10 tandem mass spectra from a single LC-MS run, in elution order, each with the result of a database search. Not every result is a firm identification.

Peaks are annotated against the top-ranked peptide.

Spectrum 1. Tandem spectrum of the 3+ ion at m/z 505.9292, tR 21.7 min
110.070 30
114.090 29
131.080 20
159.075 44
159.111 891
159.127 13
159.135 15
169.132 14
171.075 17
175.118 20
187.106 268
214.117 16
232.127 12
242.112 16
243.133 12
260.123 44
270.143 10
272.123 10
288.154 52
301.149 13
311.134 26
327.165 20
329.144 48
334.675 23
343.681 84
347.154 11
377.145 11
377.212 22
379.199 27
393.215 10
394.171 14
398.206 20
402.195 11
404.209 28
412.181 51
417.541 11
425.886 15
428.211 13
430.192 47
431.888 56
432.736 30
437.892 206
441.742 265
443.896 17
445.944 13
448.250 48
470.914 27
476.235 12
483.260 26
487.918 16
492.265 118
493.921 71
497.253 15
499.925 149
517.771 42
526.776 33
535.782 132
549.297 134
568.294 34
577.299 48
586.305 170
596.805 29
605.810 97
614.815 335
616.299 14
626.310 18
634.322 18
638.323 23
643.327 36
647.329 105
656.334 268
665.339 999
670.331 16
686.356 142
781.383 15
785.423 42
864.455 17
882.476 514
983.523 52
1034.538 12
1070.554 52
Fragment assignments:
- imm(H), 110.070
- internal-TG-CO, 131.080
- internal-TG, 159.075
- a2, 159.111
- y1, 175.118
- b2, 187.106
- internal-TGT-H2O, 242.112
- internal-TGT, 260.123
- b3-H2O, 270.143
- b3, 288.154
- b4-H2O, 327.165
- y6-H2O++, 334.675
- y6++, 343.681
- internal-TGTS, 347.154
- y3, 377.212
- y7++, 393.215
- b5-H2O, 428.211
- y8-H2O++, 432.736
- y8++, 441.742
- y13+++, 443.896
- y4, 448.250
- y9-H2O++, 483.260
- y9++, 492.265
- parent-H2O+++, 499.925
- y10-H2O++, 526.776
- y10++, 535.782
- y5, 549.297
- y11-H2O++, 577.299
- y11++, 586.305
- y12-H2O++, 605.810
- y12++, 614.815
- y13-H2O++, 656.334
- y13++, 665.339
- y6, 686.356
- y7, 785.423
- y8, 882.476
- y9, 983.523
- y10, 1070.554
Leading candidate: SVTGTSTPVHTATTR (prob. 99%)

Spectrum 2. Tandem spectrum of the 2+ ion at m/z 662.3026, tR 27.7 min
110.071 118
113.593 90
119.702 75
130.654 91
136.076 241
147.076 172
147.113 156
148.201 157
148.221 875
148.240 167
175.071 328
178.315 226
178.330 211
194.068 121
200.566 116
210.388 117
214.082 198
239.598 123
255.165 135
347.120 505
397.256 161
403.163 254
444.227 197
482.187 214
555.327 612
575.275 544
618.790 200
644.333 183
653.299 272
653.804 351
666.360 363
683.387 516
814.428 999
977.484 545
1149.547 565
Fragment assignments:
- imm(H), 110.071
- imm(Y), 136.076
- a2, 147.076
- y1, 147.113
- b2, 175.071
- b3-H2O, 214.082
- b4, 347.120
- y3, 397.256
- y5, 555.327
- y10++, 575.275
- y11++, 618.790
- parent-H2O++, 653.299
- parent-H2O++ isotope, 653.804
- y6-NH3, 666.360
- y6, 683.387
- y7, 814.428
- y8, 977.484
- y10, 1149.547
Leading candidate: SSGDYMQGTHLK (prob. 99%)

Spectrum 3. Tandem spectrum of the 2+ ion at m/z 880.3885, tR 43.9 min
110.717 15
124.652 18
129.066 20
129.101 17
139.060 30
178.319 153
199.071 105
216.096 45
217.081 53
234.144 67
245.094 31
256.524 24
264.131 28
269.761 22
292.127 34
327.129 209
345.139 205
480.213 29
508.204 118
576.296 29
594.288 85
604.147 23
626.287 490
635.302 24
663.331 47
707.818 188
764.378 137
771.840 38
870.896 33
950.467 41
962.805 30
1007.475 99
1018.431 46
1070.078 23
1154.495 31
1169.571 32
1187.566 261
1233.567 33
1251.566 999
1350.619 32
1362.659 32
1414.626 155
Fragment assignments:
- y1-H2O, 129.101
- b2-H2O, 199.071
- b2, 217.081
- y2, 234.144
- internal-PM[Oxidation], 245.094
- internal-QY-CO, 264.131
- internal-QY, 292.127
- b3-H2O, 327.129
- b3, 345.139
- b4, 508.204
- y5, 576.296
- y11-CH4SO++, 594.288
- y11++, 626.287
- y6, 663.331
- y12++, 707.818
- y7, 764.378
- y13++, 771.840
- y8, 950.467
- y9, 1007.475
- y11-CH4SO, 1187.566
- y11-H2O, 1233.567
- y11, 1251.566
- y12, 1414.626
Leading candidate: DTQYPM[Oxidation]GWTSENVSK via the M+1 peak (prob. 98%)

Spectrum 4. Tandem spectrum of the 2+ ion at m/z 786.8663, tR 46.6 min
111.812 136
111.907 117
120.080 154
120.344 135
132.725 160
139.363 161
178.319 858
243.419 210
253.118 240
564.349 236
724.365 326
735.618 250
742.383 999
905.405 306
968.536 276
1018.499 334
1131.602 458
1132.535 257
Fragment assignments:
- imm(F), 120.080
- y2, 253.118
- b7, 905.405
- b8, 1018.499
- b9, 1132.535
Leading candidate: RYVNDEQLNSTSF (prob. 90%)

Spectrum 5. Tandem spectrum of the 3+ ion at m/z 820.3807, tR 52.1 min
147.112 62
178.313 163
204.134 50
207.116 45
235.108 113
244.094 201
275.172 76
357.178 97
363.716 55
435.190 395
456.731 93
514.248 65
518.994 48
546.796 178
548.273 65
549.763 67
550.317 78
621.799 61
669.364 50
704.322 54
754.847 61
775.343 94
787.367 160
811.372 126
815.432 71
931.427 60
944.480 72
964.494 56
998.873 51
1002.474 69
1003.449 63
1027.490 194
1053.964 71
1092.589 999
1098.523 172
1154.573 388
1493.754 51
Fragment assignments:
- y1, 147.112
- y2, 204.134
- internal-AN[Deamidated]G, 244.094
- y3, 275.172
- y10++, 456.731
- y11++, 514.248
- y12++, 549.763
- y7, 669.364
- y24+++, 787.367
- b8, 815.432
- b9, 944.480
- y20++, 1003.449
- y11, 1027.490
- y21++, 1053.964
- y12, 1098.523
Leading candidate: VPGVTVFDEDNSTAN[Deamidated]GADSHAVAGK (prob. 85%)

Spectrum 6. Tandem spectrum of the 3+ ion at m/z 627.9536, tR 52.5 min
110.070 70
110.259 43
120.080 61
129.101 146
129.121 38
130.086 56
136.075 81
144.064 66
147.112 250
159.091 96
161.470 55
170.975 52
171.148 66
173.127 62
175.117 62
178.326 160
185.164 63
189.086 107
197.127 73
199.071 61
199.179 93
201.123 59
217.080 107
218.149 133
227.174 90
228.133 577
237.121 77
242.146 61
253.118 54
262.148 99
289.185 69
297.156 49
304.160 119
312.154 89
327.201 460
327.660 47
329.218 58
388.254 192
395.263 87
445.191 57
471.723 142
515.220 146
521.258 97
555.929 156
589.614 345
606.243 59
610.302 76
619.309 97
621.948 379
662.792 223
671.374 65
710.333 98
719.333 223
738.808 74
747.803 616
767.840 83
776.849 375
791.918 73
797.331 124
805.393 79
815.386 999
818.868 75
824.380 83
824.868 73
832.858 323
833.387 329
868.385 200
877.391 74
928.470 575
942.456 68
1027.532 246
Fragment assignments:
- y1-H2O, 129.101
- y1-NH3, 130.086
- y1, 147.112
- a2, 189.086
- b2-H2O, 199.071
- y2-NH3, 201.123
- b2, 217.080
- y2, 218.149
- internal-VAA, 242.146
- y3, 289.185
- b3-H2O, 312.154
- y4, 388.254
- b4, 445.191
- y16+++, 555.929
- y17+++, 589.614
- parent-H2O+++, 621.948
- y13++, 662.792
- y14-H2O++, 710.333
- y14++, 719.333
- y15-H2O++, 767.840
- y15++, 776.849
- y16-H2O++, 824.380
- y16-NH3++, 824.868
- y16++, 833.387
Leading candidate: DTLDLATNSQNPADVAAK with a calcium ion in place of two protons (+37.947 Da) (unlocalised) (prob. 40%)

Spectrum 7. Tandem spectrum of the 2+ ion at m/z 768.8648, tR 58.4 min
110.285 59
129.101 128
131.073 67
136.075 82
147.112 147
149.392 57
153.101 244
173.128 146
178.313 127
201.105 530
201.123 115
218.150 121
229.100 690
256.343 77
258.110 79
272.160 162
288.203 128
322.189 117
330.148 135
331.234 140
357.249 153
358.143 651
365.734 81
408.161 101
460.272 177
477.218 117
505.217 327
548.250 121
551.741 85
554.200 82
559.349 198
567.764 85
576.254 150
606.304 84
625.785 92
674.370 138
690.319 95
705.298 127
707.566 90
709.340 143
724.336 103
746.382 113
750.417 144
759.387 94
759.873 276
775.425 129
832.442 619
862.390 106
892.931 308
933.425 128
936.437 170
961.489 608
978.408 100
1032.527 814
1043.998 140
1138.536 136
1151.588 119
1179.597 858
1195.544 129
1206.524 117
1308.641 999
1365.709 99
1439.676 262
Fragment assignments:
- y1-H2O, 129.101
- y1, 147.112
- a2, 201.105
- y2-NH3, 201.123
- y2, 218.150
- b2, 229.100
- internal-AEG, 258.110
- a3, 330.148
- y3, 331.234
- b3, 358.143
- internal-MEF, 408.161
- y4, 460.272
- a4, 477.218
- b4, 505.217
- y5, 559.349
- b5, 576.254
- y6, 674.370
- b6, 705.298
- parent-H2O++, 759.873
- y7, 775.425
- y8, 832.442
- y9, 961.489
- y10, 1032.527
- y11, 1179.597
- y12, 1308.641
- y13, 1439.676
Leading candidate: PMEFAEGTDVELAK (prob. 99%)

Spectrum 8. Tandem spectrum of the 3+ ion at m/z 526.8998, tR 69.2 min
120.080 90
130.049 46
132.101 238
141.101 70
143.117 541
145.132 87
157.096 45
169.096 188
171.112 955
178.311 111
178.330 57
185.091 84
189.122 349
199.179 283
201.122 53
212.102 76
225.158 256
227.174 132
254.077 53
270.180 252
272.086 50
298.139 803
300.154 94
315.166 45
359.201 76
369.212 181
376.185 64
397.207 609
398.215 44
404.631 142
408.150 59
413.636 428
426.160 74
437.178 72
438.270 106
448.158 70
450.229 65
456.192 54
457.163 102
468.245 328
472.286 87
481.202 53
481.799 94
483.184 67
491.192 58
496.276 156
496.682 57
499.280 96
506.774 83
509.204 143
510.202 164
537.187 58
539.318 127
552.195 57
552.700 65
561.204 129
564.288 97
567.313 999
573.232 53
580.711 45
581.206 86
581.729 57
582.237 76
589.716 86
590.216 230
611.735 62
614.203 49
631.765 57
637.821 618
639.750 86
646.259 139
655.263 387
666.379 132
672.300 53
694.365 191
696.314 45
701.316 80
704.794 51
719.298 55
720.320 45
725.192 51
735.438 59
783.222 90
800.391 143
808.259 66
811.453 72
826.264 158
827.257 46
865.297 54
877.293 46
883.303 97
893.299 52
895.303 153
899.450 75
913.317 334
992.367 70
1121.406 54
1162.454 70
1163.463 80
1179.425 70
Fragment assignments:
- y1, 132.101
- a2, 143.117
- b2, 171.112
- y2, 189.122
- b3, 270.180
- internal-PAE, 298.139
- y3-H2O, 300.154
- internal-VPAE, 397.207
- b5, 438.270
- a6, 539.318
- b6, 567.313
- b7, 666.379
- y9-H2O, 895.303
- y9, 913.317
- b12, 1162.454
- b12 isotope, 1163.463
Leading candidate: VAVPAEVPSDSGVEGL and an iron(III) ion in place of three protons (+52.911 Da), position not fixed by the fragments (prob. 90%)

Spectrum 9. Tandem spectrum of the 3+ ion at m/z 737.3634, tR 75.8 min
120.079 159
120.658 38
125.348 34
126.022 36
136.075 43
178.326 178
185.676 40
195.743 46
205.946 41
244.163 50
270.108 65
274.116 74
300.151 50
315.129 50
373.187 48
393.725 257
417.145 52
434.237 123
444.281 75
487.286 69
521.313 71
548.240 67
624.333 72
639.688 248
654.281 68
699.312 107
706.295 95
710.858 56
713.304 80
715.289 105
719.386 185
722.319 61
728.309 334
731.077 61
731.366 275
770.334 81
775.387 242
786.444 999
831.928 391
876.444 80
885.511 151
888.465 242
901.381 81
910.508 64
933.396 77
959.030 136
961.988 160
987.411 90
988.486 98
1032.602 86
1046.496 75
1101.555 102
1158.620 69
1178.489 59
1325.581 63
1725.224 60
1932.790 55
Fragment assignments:
- imm(F), 120.079
- b3-H2O, 270.108
- y7++, 393.725
- b4-H2O, 417.145
- b5, 548.240
- y12++, 710.858
- parent-H2O+++, 731.366
- y13++, 775.387
- y7, 786.444
- y14++, 831.928
- y8, 885.511
- y15++, 888.465
- b8-H2O, 901.381
- y16++, 961.988
- y9, 1032.602
- b10, 1178.489
- b11, 1325.581
Leading candidate: GTEM[Oxidation]LLEEMQFVPTADRVK (prob. 90%)

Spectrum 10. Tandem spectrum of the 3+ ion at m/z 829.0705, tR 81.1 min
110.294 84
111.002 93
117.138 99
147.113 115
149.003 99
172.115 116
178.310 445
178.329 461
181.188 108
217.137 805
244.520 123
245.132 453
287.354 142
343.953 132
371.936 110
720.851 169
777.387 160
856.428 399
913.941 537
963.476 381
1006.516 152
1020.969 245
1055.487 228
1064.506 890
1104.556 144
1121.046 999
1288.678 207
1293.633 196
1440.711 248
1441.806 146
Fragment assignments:
- a2, 217.137
- b2, 245.132
- y12++, 720.851
- y13++, 777.387
- y15++, 856.428
- y16++, 913.941
- y17++, 963.476
- y8, 1006.516
- y19-H2O++, 1055.487
- y19++, 1064.506
- y20++, 1121.046
- b12, 1293.633
- y12, 1440.711
Leading candidate: MILSDVDGTLFTDAH[Oxidation]ELHPTTR (prob. 20%); alternatively MILSDVDGTLFTDAHELH[Oxidation]PTTR (prob. 15%)
The doubt is over which residue is modified.

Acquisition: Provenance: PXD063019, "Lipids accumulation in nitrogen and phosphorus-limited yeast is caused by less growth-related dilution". The study's record names Yarrowia lipolytica and Rhodotorula toruloides. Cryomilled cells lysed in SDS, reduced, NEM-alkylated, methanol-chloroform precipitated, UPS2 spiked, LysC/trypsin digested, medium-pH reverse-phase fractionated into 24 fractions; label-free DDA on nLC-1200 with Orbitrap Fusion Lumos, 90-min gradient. Sample conditions: strain: IFO0880; material: cells; method: label-free data-dependent acquisition, Orbitrap Fusion Lumos. The sample was digested using trypsin. Fragmentation | HCD.